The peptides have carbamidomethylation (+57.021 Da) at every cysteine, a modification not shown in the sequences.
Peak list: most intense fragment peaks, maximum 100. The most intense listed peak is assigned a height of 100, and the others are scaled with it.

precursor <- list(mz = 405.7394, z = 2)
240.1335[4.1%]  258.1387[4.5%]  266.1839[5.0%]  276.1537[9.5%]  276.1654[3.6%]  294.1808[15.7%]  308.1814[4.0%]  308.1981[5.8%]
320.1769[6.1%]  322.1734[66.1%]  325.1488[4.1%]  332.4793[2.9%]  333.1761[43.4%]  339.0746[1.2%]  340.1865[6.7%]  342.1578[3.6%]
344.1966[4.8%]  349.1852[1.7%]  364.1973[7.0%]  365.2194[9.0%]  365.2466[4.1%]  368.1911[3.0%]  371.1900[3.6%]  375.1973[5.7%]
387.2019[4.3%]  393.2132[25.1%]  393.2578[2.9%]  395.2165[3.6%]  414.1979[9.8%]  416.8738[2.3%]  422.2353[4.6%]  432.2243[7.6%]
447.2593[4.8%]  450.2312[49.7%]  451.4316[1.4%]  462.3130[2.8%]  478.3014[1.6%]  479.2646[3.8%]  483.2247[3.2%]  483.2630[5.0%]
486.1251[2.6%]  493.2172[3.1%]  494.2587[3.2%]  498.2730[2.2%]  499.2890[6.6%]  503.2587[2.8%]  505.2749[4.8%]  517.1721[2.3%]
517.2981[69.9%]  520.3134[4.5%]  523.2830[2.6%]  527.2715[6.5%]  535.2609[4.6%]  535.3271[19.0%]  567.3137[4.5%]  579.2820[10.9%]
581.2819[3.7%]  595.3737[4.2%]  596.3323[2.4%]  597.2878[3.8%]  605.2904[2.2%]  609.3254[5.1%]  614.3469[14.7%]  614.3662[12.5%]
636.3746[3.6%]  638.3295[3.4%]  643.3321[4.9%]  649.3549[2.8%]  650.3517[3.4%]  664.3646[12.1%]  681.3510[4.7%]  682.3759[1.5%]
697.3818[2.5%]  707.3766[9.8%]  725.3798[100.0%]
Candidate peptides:
1) LT[-18.0106]PLAGEK, probability 0.90
Formula: C37H63N9O11; Mass error: -0.6 ppm; Intensity explained: 32%; Backbone bonds with an ion: 6 of 7; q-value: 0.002; Neutral mass: 809.464 Da; Order not fixed by the main ion series: L4-A5
Peak annotations:
* 276.15 = y2
* 333.18 = y3
* 517.30 = y5
* 614.35 = y6
* 697.38 = y7
* 294.18 = b3
* 478.30 = b5
* 535.33 = b6
* 664.36 = b7
* 499.29 = y5-H2O
* 596.33 = y6-H2O
* 340.19 = y7-H2O^2+
* 276.17 = b3-H2O
* 266.18 = a3
* 636.37 = a7
* 365.22 = internal T[-18.0106]PLA
* 371.19 = internal LAGE

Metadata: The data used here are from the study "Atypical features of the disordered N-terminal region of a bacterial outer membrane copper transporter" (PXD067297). The sample comes from Caulobacter vibrioides NA1000. Sample conditions: strain: NA1000; medium: PYE. Proteins were digested with trypsin. The spectra were recorded on timsTOF Pro.